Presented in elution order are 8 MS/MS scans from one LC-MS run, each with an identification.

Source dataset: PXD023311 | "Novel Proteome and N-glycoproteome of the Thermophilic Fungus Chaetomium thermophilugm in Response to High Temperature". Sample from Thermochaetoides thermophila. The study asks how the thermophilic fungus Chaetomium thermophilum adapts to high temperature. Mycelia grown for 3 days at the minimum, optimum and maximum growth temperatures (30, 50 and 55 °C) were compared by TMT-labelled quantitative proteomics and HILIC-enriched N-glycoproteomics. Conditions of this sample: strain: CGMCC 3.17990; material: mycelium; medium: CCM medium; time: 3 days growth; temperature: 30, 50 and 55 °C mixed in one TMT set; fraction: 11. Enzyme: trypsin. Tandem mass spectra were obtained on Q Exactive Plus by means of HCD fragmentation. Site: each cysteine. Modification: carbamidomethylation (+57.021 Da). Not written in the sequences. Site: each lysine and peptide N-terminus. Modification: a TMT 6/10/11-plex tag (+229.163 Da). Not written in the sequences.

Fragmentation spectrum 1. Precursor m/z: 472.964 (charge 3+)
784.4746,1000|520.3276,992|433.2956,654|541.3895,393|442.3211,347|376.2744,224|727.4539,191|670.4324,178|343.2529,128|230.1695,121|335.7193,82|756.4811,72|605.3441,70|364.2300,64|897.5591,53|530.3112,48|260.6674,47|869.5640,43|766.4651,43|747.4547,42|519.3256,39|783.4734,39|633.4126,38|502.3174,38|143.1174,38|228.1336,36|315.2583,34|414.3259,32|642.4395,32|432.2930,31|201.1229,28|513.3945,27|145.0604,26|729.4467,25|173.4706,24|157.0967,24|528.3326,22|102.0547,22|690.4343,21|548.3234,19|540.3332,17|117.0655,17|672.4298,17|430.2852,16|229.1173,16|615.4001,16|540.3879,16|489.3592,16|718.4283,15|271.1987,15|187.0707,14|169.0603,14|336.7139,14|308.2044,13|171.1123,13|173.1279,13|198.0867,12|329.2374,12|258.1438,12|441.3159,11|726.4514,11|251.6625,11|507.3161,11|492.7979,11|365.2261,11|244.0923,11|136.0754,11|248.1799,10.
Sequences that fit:
- LVVEGGLSGK (0.99)
Mods: only the fixed ones
Calculated mass: 1415.8754 Da
Species: Chaetomium thermophilum
Order not fixed by the main ion series: none
Fragment assignments:
* 102.05 = immonium E
* 117.07 = internal-SG-CO
* 143.12 = internal-GL-CO
* 145.06 = internal-SG
* 169.06 = internal-EG-H2O
* 171.11 = internal-GL
* 173.13 = internal-LS-CO
* 187.07 = internal-EG
* 201.12 = internal-LS
* 228.13 = internal-GGL
* 229.12 = internal-VE
* 230.17 = intact tag
* 244.09 = internal-EGG
* 251.66 = y3-H2O++
* 258.14 = internal-GLS
* 260.67 = y3++
* 308.20 = y4-H2O++
* 315.26 = a1
* 336.71 = y5-H2O++
* 343.25 = b1
* 365.23 = y6-H2O++
* 376.27 = y1
* 414.33 = a2
* 433.30 = y2
* 442.32 = b2
* 502.32 = y3-H2O
* 513.39 = a3
* 520.33 = y3
* 541.39 = b3
* 615.40 = y4-H2O
* 633.41 = y4
* 642.44 = a4
* 670.43 = b4
* 690.43 = y5
* 727.45 = b5
* 729.45 = y6-H2O
* 747.45 = y6
* 756.48 = a6
* 766.47 = b6-H2O
* 784.47 = b6
* 869.56 = a7
* 897.56 = b7

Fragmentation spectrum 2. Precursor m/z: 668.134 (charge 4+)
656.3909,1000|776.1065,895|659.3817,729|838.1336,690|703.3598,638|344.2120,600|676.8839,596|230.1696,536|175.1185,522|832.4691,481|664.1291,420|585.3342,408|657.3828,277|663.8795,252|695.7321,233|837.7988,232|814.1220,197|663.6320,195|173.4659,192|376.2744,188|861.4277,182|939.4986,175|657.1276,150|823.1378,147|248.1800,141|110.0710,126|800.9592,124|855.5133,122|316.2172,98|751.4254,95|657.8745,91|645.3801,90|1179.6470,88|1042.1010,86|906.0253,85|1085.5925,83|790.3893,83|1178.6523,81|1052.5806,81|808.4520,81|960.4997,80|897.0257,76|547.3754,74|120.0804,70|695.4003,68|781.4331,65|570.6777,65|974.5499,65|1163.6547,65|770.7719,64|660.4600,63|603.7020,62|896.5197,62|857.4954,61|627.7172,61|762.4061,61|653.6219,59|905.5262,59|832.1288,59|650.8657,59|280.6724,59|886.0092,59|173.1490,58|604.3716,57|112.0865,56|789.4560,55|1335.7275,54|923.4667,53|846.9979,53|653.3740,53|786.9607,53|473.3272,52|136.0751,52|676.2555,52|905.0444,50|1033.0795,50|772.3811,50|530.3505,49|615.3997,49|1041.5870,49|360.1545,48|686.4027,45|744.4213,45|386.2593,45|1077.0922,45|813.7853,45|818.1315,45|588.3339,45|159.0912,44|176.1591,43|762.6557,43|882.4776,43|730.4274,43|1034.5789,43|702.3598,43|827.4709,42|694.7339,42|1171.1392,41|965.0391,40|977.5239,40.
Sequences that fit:
- NPFDSAVKPSVLGTGRPLAER (0.99)
Mods: only the fixed ones
Calculated mass: 2668.5066 Da
Species: Chaetomium thermophilum
Order not fixed by the main ion series: P2-F3, P9-S10, T14-G15, P17-A19
Fragment assignments:
* 112.09 = immonium R-NH3
* 120.08 = immonium F
* 175.12 = y1
* 230.17 = intact tag
* 316.22 = a1
* 344.21 = b1
* 360.15 = internal-PFD
* 570.68 = y14+++
* 585.33 = y5
* 588.33 = b3
* 603.70 = y15+++
* 615.40 = internal-SAVK
* 650.87 = b8-NH3++
* 656.39 = y17+++
* 659.38 = b8++
* 663.63 = parent-H2O++++
* 663.88 = parent-NH3++++
* 664.13 = parent-NH3++++ 13C
* 676.88 = y13++
* 694.73 = y18+++
* 695.73 = b16+++
* 703.36 = b4
* 751.43 = b10++
* 772.38 = b5-H2O
* 776.11 = y20+++
* 781.43 = y7-NH3
* 789.46 = b19+++
* 790.39 = b5
* 800.96 = b11++
* 832.47 = b20+++
* 847.00 = y14-NH3++
* 855.51 = y14++
* 857.50 = b12++
* 861.43 = b6
* 882.48 = y8-NH3
* 886.01 = b13++
* 905.04 = y15++
* 939.50 = y9-NH3
* 960.50 = b7
* 965.04 = b15++
* 1033.08 = y18-NH3++
* 1034.58 = b16-NH3++
* 1041.59 = y18++
* 1052.58 = y10-NH3
* 1163.65 = y20++
* 1335.73 = y13-NH3

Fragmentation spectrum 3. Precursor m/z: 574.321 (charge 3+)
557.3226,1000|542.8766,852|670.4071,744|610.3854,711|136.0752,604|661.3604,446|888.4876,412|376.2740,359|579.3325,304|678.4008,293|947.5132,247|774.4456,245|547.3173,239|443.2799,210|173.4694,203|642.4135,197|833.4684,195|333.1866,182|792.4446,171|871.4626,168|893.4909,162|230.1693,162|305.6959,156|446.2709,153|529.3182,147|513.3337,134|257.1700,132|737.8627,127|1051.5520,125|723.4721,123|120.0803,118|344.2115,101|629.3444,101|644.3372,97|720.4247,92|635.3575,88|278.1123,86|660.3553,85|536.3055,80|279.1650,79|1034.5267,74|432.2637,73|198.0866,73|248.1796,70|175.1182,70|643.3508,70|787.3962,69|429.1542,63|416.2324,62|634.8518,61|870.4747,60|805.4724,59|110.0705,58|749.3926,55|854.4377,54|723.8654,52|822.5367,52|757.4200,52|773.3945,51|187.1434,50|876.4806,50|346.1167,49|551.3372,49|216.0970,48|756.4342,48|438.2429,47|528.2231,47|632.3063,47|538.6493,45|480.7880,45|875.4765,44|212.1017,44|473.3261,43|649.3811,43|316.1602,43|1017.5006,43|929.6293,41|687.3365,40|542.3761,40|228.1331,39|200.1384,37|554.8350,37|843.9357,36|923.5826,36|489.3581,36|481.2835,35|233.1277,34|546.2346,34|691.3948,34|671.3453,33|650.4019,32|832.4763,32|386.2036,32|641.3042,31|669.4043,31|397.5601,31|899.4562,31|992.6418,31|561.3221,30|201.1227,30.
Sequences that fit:
- NVNIYNLNTIGTR (0.99)
Mods: only the fixed ones
Calculated mass: 1719.9471 Da
Species: Chaetomium thermophilum
Order not fixed by the main ion series: G11-T12
Fragment assignments:
* 136.08 = immonium Y
* 175.12 = y1
* 198.09 = internal-NT-H2O
* 200.14 = internal-NI-CO
* 216.10 = internal-NT
* 228.13 = internal-NI
* 230.17 = intact tag
* 278.11 = internal-YN
* 316.16 = y3-NH3
* 333.19 = y3
* 344.21 = b1
* 386.20 = internal-NTIG
* 443.28 = b2
* 446.27 = y4
* 547.32 = y5
* 557.32 = b3
* 642.41 = a4
* 643.35 = y6-H2O
* 644.34 = y6-NH3
* 661.36 = y6
* 670.41 = b4
* 756.43 = y7-H2O
* 757.42 = y7-NH3
* 774.45 = y7
* 805.47 = a5
* 833.47 = b5
* 870.47 = y8-H2O
* 871.46 = y8-NH3
* 888.49 = y8
* 947.51 = b6
* 1034.53 = y9-NH3
* 1051.55 = y9

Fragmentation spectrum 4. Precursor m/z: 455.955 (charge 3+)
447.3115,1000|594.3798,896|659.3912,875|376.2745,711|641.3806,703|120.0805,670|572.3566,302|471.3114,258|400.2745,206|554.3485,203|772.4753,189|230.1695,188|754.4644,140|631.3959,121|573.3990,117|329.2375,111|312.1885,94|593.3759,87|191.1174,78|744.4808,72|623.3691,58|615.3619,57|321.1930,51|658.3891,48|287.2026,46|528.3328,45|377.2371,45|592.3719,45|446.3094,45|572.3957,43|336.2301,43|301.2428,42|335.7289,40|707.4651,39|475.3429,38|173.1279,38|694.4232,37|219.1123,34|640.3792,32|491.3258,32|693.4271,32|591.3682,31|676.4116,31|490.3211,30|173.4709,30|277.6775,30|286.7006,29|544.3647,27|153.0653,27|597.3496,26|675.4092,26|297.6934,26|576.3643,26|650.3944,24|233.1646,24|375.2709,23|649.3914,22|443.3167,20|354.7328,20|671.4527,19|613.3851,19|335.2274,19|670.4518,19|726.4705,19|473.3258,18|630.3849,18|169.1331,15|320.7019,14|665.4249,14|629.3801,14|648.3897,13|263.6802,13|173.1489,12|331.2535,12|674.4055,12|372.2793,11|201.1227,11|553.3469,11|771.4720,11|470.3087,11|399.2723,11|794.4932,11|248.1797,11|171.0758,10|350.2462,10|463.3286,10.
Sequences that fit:
- VAATSIFAK (0.99)
Mods: only the fixed ones
Calculated mass: 1364.8433 Da
Species: Chaetomium thermophilum
Order not fixed by the main ion series: none
Fragment assignments:
* 120.08 = immonium F
* 173.13 = internal-SI-CO
* 191.12 = internal-FA-CO
* 201.12 = internal-SI
* 219.11 = internal-FA
* 230.17 = intact tag
* 297.69 = y3++
* 301.24 = a1
* 329.24 = b1
* 372.28 = a2
* 376.27 = y1
* 400.27 = b2
* 443.32 = a3
* 447.31 = y2
* 471.31 = b3
* 544.36 = a4
* 554.35 = b4-H2O
* 572.36 = b4
* 594.38 = y3
* 631.40 = a5
* 641.38 = b5-H2O
* 659.39 = b5
* 707.47 = y4
* 744.48 = a6
* 754.46 = b6-H2O
* 772.48 = b6
* 794.49 = y5

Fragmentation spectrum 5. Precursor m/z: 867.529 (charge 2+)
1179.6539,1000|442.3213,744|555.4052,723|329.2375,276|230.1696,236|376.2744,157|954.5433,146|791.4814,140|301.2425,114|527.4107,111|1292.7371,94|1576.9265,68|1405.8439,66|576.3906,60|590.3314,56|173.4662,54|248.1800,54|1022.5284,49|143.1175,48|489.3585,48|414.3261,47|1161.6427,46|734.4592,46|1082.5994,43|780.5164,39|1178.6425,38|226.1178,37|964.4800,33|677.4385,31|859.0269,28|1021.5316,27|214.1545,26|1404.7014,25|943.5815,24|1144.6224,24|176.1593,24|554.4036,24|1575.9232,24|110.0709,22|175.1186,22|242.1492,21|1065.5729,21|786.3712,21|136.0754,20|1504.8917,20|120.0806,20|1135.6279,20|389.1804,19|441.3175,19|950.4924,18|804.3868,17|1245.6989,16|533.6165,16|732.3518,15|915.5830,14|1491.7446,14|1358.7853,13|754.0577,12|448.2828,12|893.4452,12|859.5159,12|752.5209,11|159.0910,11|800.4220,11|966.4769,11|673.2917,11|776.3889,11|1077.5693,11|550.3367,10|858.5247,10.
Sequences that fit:
- VLIPQYGGTSIK (0.99)
Mods: only the fixed ones
Calculated mass: 1733.0493 Da
Species: Chaetomium thermophilum
Order not fixed by the main ion series: none
Fragment assignments:
* 136.08 = immonium Y
* 226.12 = internal-PQ
* 230.17 = intact tag
* 301.24 = a1
* 329.24 = b1
* 376.27 = y1
* 389.18 = internal-PQY
* 414.33 = a2
* 442.32 = b2
* 489.36 = y2
* 527.41 = a3
* 555.41 = b3
* 576.39 = y3
* 590.33 = y9++
* 677.44 = y4
* 734.46 = y5
* 752.52 = a5
* 780.52 = b5
* 791.48 = y6
* 858.52 = parent-H2O++
* 915.58 = a6
* 943.58 = b6
* 954.54 = y7
* 1065.57 = y8-NH3
* 1082.60 = y8
* 1161.64 = y9-H2O
* 1179.65 = y9
* 1245.70 = b10
* 1292.74 = y10
* 1358.79 = b11

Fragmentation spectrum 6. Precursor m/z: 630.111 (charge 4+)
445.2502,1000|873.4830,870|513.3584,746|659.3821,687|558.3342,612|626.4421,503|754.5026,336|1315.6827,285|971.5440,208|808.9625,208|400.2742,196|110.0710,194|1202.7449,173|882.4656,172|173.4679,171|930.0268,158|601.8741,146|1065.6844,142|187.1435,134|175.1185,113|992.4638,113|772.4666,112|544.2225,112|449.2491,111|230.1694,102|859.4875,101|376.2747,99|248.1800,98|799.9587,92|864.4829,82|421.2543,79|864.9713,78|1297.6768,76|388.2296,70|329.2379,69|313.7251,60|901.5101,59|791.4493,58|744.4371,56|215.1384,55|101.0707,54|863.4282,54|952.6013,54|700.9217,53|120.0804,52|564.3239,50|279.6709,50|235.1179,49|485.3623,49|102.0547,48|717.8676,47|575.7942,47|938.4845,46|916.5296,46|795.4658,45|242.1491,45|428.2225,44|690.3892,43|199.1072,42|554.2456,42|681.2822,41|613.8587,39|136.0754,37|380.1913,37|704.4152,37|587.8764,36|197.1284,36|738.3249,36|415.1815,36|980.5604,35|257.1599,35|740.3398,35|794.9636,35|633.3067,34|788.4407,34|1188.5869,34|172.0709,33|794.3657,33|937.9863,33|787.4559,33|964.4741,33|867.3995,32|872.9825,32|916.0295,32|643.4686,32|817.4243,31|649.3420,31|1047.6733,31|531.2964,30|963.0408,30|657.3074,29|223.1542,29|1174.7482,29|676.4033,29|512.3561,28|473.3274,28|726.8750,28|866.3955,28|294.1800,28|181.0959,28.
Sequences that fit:
- VAILQPTLHPTSEELTIGNVR (0.99)
Mods: only the fixed ones
Calculated mass: 2516.4165 Da
Species: Chaetomium thermophilum
Order not fixed by the main ion series: P6-T7, P10-T11, N19-V20
Fragment assignments:
* 101.07 = immonium Q
* 102.05 = immonium E
* 110.07 = immonium H
* 172.07 = internal-GN
* 175.12 = y1
* 181.10 = internal-PT-H2O
* 187.14 = internal-TL-CO
* 197.13 = internal-TL-H2O
* 199.11 = internal-PT
* 215.14 = internal-TL
* 230.17 = intact tag
* 235.12 = internal-HP
* 242.15 = internal-LQ
* 257.16 = y2-NH3
* 279.67 = y5++
* 329.24 = b1
* 388.23 = y3
* 400.27 = b2
* 415.18 = internal-PTSE
* 428.22 = y4-NH3
* 445.25 = y4
* 449.25 = internal-PTLH
* 485.36 = a3
* 513.36 = b3
* 544.22 = internal-PTSEE
* 558.33 = y5
* 601.87 = b9++
* 626.44 = b4
* 649.34 = y12-H2O++
* 657.31 = internal-PTSEEL
* 659.38 = y6
* 700.92 = b11++
* 717.87 = y13-H2O++
* 726.88 = y13++
* 744.44 = b12++
* 754.50 = b5
* 772.47 = y7
* 799.96 = b13-H2O++
* 808.96 = b13++
* 864.48 = b14-H2O++
* 864.97 = b14-NH3++
* 873.48 = b14++
* 882.47 = y16++
* 901.51 = y8
* 930.03 = b15++
* 937.99 = y17-NH3++
* 938.48 = y17-NH3++ 13C
* 952.60 = b7
* 971.54 = b16-H2O++
* 1047.67 = b8-H2O
* 1065.68 = b8
* 1174.75 = a9
* 1202.74 = b9
* 1297.68 = y12-H2O
* 1315.68 = y12

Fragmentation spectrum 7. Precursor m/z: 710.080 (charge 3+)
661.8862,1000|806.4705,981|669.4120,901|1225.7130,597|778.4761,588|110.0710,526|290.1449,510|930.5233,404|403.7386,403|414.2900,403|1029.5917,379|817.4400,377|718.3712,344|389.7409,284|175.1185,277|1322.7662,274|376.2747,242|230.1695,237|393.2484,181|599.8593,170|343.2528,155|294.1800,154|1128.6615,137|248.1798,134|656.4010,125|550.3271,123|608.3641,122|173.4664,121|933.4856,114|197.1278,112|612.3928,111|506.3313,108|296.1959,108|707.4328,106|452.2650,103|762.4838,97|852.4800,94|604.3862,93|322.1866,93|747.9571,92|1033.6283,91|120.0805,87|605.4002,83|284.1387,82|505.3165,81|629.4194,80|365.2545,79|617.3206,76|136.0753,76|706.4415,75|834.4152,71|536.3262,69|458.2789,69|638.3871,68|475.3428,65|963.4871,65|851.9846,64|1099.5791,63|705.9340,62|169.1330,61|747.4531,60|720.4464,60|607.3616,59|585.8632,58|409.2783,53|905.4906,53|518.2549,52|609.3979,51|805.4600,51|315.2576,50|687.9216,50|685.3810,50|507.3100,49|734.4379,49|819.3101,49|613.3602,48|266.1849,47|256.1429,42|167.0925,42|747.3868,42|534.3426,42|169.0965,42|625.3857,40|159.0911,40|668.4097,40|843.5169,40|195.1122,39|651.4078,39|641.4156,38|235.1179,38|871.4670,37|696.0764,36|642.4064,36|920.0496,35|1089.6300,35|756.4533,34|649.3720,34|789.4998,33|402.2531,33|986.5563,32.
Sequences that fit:
- LAPTGHPPVVLVTVLDDR (0.99)
Mods: only the fixed ones
Calculated mass: 2127.2255 Da
Species: Chaetomium thermophilum
Order not fixed by the main ion series: P3-T4, L15-D16
Fragment assignments:
* 110.07 = immonium H
* 169.10 = internal-AP
* 169.13 = internal-PV-CO
* 175.12 = y1
* 195.11 = internal-PP
* 197.13 = internal-PV
* 230.17 = intact tag
* 235.12 = internal-HP
* 290.14 = y2
* 294.18 = internal-PPV
* 296.20 = internal-PVV
* 315.26 = a1
* 343.25 = b1
* 393.25 = internal-PPVV
* 403.74 = b6++
* 409.28 = internal-PVVL
* 414.29 = b2
* 452.27 = b7++
* 506.33 = internal-PPVVL
* 518.25 = y4
* 550.33 = b9++
* 599.86 = b10++
* 605.40 = internal-PPVVLV
* 609.40 = internal-PVVLVT
* 612.39 = b4
* 613.36 = y11++
* 617.32 = y5
* 641.42 = a5
* 651.41 = b5-H2O
* 656.40 = b11++
* 661.89 = y12++
* 669.41 = b5
* 705.93 = b12++
* 706.44 = b12++ 13C
* 718.37 = y6
* 747.45 = b13-H2O++
* 747.96 = b13-H2O++ 13C
* 756.45 = b13++
* 778.48 = a6
* 806.47 = b6
* 817.44 = y7
* 920.05 = b16++
* 930.52 = y8
* 1029.59 = y9
* 1128.66 = y10
* 1225.71 = y11
* 1322.77 = y12

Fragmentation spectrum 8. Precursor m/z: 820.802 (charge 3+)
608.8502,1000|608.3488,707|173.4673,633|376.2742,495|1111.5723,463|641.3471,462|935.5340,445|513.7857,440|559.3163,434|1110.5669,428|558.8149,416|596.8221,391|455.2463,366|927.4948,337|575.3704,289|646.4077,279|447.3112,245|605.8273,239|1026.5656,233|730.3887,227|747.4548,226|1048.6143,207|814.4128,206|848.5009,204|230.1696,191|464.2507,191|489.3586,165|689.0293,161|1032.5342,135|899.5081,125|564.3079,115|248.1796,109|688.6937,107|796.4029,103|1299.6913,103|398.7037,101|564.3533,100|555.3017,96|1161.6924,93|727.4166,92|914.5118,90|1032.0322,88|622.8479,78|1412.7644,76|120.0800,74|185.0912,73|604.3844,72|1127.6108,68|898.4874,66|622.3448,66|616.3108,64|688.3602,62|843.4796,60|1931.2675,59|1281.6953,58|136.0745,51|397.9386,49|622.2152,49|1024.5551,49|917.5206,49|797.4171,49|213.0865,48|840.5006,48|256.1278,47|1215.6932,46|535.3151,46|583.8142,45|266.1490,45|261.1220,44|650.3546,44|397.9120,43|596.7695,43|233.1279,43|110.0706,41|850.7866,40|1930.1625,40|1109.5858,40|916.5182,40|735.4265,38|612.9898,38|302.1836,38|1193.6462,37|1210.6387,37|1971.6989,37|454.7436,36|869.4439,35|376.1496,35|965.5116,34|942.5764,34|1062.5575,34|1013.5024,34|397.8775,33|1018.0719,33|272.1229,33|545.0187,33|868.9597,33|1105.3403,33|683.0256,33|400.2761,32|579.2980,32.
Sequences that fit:
- AEEGPTLVTTAILSTTAQAK (0.99)
Mods: only the fixed ones
Calculated mass: 2459.3889 Da
Species: Chaetomium thermophilum
Order not fixed by the main ion series: A1-G4, P5-T6, T10-A11
Fragment assignments:
* 230.17 = intact tag
* 256.13 = internal-GPT
* 376.27 = y1
* 447.31 = y2
* 575.37 = y3
* 616.31 = b4
* 646.41 = y4
* 747.45 = y5
* 796.40 = b6-H2O
* 814.41 = b6
* 848.50 = y6
* 917.52 = y7-H2O
* 927.49 = b7
* 935.53 = y7
* 1026.57 = b8
* 1048.61 = y8
* 1127.61 = b9
* 1161.69 = y9
* 1210.64 = b10-H2O
* 1281.70 = b11-H2O
* 1299.69 = b11
* 1412.76 = b12